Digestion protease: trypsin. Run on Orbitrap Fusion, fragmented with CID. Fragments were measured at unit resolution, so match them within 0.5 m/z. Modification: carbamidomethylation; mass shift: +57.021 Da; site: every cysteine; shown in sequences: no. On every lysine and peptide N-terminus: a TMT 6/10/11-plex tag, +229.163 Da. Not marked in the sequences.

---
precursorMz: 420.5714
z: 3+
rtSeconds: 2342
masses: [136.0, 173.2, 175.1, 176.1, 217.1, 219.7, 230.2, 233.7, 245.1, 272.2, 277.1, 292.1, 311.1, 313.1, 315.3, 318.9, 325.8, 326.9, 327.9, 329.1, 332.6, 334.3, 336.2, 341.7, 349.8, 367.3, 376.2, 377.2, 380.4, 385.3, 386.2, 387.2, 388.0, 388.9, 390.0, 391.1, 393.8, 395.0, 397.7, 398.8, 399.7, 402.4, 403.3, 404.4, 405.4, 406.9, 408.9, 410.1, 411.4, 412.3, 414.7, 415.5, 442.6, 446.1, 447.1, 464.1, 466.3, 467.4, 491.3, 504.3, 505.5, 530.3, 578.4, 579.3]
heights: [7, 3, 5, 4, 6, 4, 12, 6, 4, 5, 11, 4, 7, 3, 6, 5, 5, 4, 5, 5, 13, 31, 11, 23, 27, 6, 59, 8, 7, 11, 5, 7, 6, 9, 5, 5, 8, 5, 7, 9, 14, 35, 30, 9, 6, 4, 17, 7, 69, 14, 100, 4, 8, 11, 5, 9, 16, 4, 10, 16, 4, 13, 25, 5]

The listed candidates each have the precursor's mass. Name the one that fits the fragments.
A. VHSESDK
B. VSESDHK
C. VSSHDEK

A fits best. How many b and y ions match? 11 for A, 4 for B and 6 for C.

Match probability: 0.99
Assigned peaks: 376.2 is y1, 491.3 is y2, 578.4 is y3, 277.1 is b3^2, 341.7 is b4^2, 385.3 is b5^2, 332.6 is b4-H2O^2, 466.3 is b2 or y6^2, 414.7 is p-H2O^3, 377.2 is y1 isotope, 579.3 is y3 isotope